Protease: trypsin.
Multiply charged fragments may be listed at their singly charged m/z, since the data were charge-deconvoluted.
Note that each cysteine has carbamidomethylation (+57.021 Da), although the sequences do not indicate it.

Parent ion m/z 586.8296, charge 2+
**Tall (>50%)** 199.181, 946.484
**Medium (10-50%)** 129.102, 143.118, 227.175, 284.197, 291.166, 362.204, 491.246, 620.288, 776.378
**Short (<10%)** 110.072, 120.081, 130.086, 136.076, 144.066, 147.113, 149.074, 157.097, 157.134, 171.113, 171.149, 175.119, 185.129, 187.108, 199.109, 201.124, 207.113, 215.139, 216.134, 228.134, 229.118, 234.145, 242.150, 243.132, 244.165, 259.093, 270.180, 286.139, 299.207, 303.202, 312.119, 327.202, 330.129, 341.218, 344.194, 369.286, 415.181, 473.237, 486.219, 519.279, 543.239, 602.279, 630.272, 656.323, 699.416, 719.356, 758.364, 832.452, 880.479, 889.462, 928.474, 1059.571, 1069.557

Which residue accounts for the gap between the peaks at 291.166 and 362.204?
A gap of 71.038 fits alanine (A), residue mass 71.037.

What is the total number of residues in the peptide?
Peptide length = 12 residues.

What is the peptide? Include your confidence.
LIGIGVEEAGSK 99%

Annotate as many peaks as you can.
y1: 147.113
y2: 234.145
y3: 291.166
y4: 362.204
y5: 491.246
y6: 620.288
y7: 719.356
y8: 776.378
y9: 889.462
y10: 946.484
y11: 1059.571
b2: 227.175
b3: 284.197
y1-H2O: 129.102
y1-NH3: 130.086
y2-H2O: 216.134
y4-H2O: 344.194
y5-H2O: 473.237
y6-H2O: 602.279
y8-H2O: 758.364
y10-H2O: 928.474
a2: 199.181
int(IG-CO): 143.118
int(GV): 157.097
int(IG): 171.113
int(VE-CO): 201.124
int(GIG): 228.134
int(VE): 229.118
int(EE): 259.093
int(IGV): 270.180
int(GVE): 286.139
int(EEA-H2O): 312.119
int(GIGV): 327.202
int(EEA): 330.129
int(IGIG): 341.218
int(GVEE): 415.181

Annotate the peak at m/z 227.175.
m/z 227.175 is labelled b2, which refers to the first 2 residues (LI), charge 1+.

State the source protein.
Prostamide/prostaglandin F synthase (LOC118276631, A0A9R0DFA3, Spodoptera frugiperda), residues 67 to 78 (shared; other genes: 1).